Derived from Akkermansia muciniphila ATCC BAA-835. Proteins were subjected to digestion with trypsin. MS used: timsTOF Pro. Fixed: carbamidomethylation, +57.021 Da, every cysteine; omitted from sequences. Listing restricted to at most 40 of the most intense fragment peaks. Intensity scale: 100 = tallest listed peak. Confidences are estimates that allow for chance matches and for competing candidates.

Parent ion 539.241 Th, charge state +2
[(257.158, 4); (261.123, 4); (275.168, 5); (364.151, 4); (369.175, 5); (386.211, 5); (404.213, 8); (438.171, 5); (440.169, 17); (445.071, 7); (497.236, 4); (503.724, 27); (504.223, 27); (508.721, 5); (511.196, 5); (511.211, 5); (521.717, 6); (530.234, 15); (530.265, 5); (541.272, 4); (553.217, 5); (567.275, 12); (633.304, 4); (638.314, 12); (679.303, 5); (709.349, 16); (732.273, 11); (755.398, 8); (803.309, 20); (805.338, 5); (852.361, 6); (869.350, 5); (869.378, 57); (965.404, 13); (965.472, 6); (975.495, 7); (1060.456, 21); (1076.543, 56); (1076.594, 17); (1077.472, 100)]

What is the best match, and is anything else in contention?
AHCAAYEQK [99%]

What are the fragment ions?
275.168 (y2); 404.213 (y3); 567.275 (y4); 638.314 (y5); 709.349 (y6); 869.378 (y7); 503.724 (y8(2+)); 440.169 (b4); 511.211 (b5); 803.309 (b7); 257.158 (y2-H2O); 852.361 (y7-NH3); 530.234 (p-H2O(2+)); 1077.472 (p); 364.151 (internal AYE); 504.223 (y8(2+) isotope)

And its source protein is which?
Glucosamine-6-phosphate deaminase (nagB, B2UN29), residues 173 to 181.

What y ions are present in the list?
y2, y3, y4, y5, y6, y7 and y8.